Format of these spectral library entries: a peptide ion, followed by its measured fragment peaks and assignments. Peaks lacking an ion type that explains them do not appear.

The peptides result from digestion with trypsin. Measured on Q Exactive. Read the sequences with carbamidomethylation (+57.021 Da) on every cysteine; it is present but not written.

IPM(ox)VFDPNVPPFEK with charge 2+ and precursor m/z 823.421
[102.055] 2.2 <E immonium>
[120.081] 13.5 <F immonium>
[129.102] 11.5 <y1-H2O>
[130.086] 2.6 <y1-NH3>
[147.113] 9.6 <y1>
[183.149] 8.7 <a2>
[211.145] 3.4 <b2>
[212.104] 4.3 <int. PN>
[245.096] 22.8 <int. PM(ox)>
[258.145] 2.0 <y2-H2O>
[276.159] 1.9 <y2>
[311.171] 3.1 <int. PNV>
[342.180] 2.1 <int. PPF>
[344.165] 14.1 <int. PM(ox)V>
[358.174] 2.9 <b3>
[426.200] 2.1 <int. DPNV>
[471.223] 4.7 <int. PPFE>
[520.277] 9.4 <y4>
[599.322] 4.7 <y5-H2O>
[606.260] 10.2 <int. PM(ox)VFD>
[617.332] 100.0 <y5>
[716.396] 2.5 <y6>
[719.342] 3.4 <b6>
[927.486] 22.4 <y8>
[1189.590] 4.6 <y10>
[1288.644] 3.3 <y11>
Confidence: 0.99